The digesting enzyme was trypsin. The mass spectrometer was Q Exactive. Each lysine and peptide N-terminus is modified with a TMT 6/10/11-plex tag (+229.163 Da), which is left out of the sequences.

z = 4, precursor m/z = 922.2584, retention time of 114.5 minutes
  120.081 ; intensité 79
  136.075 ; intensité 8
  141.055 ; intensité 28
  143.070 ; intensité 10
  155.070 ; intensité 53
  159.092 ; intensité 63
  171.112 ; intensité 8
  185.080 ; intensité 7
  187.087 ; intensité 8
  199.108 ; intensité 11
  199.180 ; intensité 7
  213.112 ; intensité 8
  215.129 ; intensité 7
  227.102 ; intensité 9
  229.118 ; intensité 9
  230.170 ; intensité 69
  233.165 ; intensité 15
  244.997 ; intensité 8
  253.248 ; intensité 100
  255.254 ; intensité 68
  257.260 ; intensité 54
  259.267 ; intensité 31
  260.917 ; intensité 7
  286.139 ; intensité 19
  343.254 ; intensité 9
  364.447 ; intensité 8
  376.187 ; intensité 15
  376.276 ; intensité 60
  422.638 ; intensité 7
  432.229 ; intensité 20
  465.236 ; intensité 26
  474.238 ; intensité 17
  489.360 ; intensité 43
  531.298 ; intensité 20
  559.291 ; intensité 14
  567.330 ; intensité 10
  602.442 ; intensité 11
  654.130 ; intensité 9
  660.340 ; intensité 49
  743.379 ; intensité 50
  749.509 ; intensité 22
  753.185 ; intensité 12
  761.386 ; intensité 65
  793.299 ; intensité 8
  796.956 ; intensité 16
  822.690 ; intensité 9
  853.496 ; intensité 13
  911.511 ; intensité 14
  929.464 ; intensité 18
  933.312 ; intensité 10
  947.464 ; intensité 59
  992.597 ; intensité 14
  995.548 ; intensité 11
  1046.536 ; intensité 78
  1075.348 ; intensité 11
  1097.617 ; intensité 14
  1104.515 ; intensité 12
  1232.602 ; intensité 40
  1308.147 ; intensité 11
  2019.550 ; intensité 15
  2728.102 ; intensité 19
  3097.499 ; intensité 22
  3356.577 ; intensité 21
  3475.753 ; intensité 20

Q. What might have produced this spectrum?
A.
* SDVETWVADFLLFLDLARPEFNEFLLK 0.99

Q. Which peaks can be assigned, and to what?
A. 120.081 -> F immonium, 1046.536 -> b7, 230.170 -> intact tag, 761.386 -> b5, 159.092 -> W immonium, 376.276 -> y1, 947.464 -> b6, 743.379 -> b5-H2O, 660.340 -> b4, 489.360 -> y2, 1232.602 -> b9, 749.509 -> y4, 432.229 -> b2, 531.298 -> b3, 286.139 -> internal VAD, 929.464 -> b6-H2O, 796.956 -> y11++, 376.187 -> internal DFL, 992.597 -> y6, 1097.617 -> y16++, 853.496 -> y12++, 199.108 -> internal PE-CO, 602.442 -> y3, 229.118 -> internal VE, 227.102 -> internal PE, 171.112 -> internal VA

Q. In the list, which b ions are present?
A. b2, b3, b4, b5, b6, b7 and b9.